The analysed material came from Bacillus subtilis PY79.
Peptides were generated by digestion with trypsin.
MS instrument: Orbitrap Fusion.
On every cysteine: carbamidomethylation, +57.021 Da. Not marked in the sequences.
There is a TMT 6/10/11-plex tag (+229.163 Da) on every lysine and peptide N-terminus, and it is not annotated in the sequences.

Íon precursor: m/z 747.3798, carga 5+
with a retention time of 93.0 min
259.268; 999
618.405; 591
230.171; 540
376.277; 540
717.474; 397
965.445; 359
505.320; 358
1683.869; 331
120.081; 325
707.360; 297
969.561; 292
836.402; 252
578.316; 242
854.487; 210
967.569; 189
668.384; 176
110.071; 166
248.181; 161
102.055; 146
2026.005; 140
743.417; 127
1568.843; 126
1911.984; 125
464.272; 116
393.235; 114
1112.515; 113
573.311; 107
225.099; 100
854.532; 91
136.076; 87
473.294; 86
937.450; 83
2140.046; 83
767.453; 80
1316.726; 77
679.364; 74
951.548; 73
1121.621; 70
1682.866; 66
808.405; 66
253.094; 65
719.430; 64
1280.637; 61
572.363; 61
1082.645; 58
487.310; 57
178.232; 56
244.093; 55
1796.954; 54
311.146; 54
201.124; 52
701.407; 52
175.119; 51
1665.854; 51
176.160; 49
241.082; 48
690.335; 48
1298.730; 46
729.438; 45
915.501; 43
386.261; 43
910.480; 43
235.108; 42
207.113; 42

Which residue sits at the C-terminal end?
K = lysine.

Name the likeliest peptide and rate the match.
YANEEEFVKDLDDNEM(ox)SFLN(deam)HVLEK (confidence 99%)

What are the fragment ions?
102.055 E immonium; 110.071 H immonium; 120.081 F immonium; 136.076 Y immonium; 207.113 int. SF-CO; 225.099 int. N(deam)H-CO; 230.171 cleaved tag; 235.108 int. SF; 244.093 int. NE; 253.094 int. N(deam)H; 376.277 y(1); 393.235 b(1); 464.272 b(2); 473.294 int. KD; 487.310 y(2)-H2O; 505.320 y(2); 572.363 int. VKD; 578.316 b(3); 618.405 y(3); 679.364 a(4); 690.335 b(4)-NH3; 701.407 int. KDLD; 707.360 b(4); 717.474 y(4); 719.430 int. FVKD; 808.405 a(5); 836.402 b(5); 854.532 y(5); 937.450 a(6); 951.548 y(6)-H2O; 965.445 b(6); 969.561 y(6); 1082.645 y(7); 1112.515 b(7); 1298.730 y(9)-H2O; 1568.843 b(9); 1665.854 b(10)-H2O; 1683.869 b(10); 1796.954 b(11); 1911.984 b(12)

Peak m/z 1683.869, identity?
The ion b(10) accounts for m/z 1683.869: the first 10 residues (YANEEEFVKD), charge 1+.